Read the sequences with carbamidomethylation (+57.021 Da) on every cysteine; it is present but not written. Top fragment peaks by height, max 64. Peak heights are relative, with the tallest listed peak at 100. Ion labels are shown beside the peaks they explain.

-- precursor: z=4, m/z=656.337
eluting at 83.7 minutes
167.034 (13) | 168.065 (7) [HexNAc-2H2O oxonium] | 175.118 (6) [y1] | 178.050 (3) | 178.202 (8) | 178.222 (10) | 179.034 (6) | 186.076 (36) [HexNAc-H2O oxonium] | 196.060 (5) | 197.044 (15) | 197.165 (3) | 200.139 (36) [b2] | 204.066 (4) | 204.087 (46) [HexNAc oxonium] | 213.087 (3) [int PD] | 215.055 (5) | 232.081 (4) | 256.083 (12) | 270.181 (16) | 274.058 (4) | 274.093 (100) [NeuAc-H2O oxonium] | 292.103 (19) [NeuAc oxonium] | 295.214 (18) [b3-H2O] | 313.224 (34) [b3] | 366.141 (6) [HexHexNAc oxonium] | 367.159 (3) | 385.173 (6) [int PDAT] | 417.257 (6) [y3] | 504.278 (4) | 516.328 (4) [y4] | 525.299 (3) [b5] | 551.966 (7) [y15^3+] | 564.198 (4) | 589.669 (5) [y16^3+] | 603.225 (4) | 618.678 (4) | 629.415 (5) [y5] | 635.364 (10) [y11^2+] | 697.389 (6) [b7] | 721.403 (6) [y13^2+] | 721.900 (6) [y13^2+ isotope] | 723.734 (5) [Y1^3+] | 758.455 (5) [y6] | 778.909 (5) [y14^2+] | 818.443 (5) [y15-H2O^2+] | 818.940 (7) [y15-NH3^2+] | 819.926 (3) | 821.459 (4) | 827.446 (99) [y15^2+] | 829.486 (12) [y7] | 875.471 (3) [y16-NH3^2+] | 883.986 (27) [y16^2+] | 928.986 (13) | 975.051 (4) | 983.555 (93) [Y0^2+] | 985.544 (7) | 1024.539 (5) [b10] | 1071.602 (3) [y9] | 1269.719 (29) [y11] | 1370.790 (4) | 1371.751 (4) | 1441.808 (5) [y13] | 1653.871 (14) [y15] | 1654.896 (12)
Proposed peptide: AKLPDATPTELAELVNKR and O-linked sugar of composition HexNAc1Hex1NeuAc1 (+656.228 Da), position not fixed by the fragments
Confidence: 90%
Could also be: none

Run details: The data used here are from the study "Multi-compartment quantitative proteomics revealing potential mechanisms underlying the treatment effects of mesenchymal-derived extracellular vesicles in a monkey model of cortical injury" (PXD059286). The analysed material came from Macaca mulatta. Sample conditions: material: depleted plasma; health: cortical injury of primary motor cortex; time: 14 days after injury (before second infusion). The proteins had been digested by trypsin. The instrument in this experiment was Orbitrap Fusion Lumos; ions were fragmented by HCD.